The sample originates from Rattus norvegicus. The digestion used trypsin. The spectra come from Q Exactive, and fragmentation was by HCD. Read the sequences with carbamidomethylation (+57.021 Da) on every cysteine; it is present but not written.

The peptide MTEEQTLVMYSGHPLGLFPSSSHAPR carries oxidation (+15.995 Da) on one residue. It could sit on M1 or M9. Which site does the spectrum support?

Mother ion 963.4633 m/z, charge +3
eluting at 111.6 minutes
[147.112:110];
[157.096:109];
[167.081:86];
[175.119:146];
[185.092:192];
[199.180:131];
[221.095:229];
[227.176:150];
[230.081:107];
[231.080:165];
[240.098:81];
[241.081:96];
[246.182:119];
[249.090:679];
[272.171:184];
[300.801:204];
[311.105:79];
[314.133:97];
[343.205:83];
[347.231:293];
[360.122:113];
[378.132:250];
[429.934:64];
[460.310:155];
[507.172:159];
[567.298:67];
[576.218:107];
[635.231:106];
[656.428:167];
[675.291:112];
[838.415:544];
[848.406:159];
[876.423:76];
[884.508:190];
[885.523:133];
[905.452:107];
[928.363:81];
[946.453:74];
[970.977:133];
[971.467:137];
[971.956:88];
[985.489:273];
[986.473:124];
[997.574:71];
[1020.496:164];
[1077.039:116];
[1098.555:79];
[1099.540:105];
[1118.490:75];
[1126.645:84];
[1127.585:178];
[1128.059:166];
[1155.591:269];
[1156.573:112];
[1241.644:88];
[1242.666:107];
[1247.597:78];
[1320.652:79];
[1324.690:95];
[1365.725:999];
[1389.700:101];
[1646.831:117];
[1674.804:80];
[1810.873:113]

The ion evidence from b2 at 249.090, b3 at 378.132 and y21²⁺ at 1127.585 matches a modified M1 and not a modification on M9. The modification resides on M1; written in full, M[Oxidation]TEEQTLVMYSGHPLGLFPSSSHAPR.

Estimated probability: 99%
Explained peaks: 175.119 y1, 185.092 b2-CH4SO, 221.095 a2, 231.080 b2-H2O, 249.090 b2, 272.171 y2, 314.133 b3-CH4SO, 343.205 y3, 360.122 b3-H2O, 378.132 b3, 507.172 b4, 567.298 y5, 635.231 b5, 838.415 y8, 905.452 y17²⁺, 970.977 y18²⁺, 985.489 y9, 1020.496 y19²⁺, 1077.039 y20²⁺, 1098.555 y10, 1127.585 y21²⁺, 1155.591 y11, 1247.597 y23-NH3²⁺, 1320.652 y24²⁺, 1365.725 y13, 1646.831 y16